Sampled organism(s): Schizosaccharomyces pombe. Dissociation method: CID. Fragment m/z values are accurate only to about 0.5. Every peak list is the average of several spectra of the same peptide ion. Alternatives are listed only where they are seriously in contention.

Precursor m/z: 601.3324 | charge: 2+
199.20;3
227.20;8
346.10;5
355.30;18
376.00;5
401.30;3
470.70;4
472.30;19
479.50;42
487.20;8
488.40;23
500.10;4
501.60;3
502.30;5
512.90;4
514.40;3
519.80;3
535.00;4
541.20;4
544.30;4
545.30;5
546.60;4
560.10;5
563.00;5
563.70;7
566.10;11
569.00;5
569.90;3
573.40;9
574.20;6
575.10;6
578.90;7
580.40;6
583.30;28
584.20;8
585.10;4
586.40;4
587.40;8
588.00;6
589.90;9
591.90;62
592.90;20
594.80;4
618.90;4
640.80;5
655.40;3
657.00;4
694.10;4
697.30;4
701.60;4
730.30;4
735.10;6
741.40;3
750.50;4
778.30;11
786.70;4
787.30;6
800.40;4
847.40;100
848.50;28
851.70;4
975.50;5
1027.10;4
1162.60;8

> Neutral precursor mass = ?
Computed: 1200.650 Da. Method: (m/z − 1.00728) × 2.

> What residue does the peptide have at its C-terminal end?
Arginine, written R.

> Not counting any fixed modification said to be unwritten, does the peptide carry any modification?
No, nothing to report.

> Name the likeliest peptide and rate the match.
LIQPYDPLSR
Certainty: 99%

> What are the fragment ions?
a2: 199.20
b2: 227.20
b3: 355.30
y4: 472.30
y8-H2O++: 479.50
y8++: 488.40
y5: 587.40
parent-H2O++: 591.90
b6: 730.30
y6: 750.50
y7: 847.40
y7 isotope: 848.50
y8: 975.50

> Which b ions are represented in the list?
b2, b3 and b6.